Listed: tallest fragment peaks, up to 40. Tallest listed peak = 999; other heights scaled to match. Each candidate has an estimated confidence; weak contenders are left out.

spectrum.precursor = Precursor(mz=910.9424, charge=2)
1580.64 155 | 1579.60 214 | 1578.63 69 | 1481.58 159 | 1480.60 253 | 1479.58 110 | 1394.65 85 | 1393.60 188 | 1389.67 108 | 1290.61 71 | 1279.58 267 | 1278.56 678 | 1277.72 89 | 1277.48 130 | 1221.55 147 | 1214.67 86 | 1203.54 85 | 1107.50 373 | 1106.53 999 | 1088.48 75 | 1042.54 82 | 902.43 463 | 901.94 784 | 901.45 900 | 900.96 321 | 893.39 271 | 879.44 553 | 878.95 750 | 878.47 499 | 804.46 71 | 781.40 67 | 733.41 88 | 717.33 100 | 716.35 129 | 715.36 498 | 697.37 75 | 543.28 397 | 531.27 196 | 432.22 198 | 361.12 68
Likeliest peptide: KIVSDGN[Deamidated]GM[Oxidation]NAWVAWR
Confidence in the match: 99%
PTMs: deamidation on N7 and oxidation on M9; Elemental formula: C80H121N23O24S; Calculated mass: 1819.8676 Da; Error: +1.5 ppm; Bonds covered: 10 of 15; Taxon: Gallus gallus; Neutral mass: 1819.870 Da
Marked peaks: [(1106.53, "y9"), (901.94, "parent-H2O²⁺"), (1278.56, "y11"), (715.36, "b7"), (543.28, "b5"), (1107.50, "y9 13C"), (1279.58, "y11 13C"), (1480.60, "y13"), (1579.60, "y14"), (432.22, "y3"), (531.27, "y4"), (1393.60, "y12"), (1481.58, "y13 13C"), (1580.64, "y14 13C"), (1221.55, "y10"), (716.35, "b7 13C"), (1389.67, "b13"), (717.33, "y5"), (1203.54, "y10-H2O"), (1394.65, "y12 13C"), (697.37, "b7-H2O"), (1088.48, "y9-H2O"), (1290.61, "b12"), (361.12, "y2"), (781.40, "y14-H2O²⁺")]

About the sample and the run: Sample origin: Acidithiobacillus caldus. Peptides were generated by digestion with trypsin. Spectra from LTQ Orbitrap Elite. Low-resolution MS/MS; allow 0.5 m/z on fragment masses.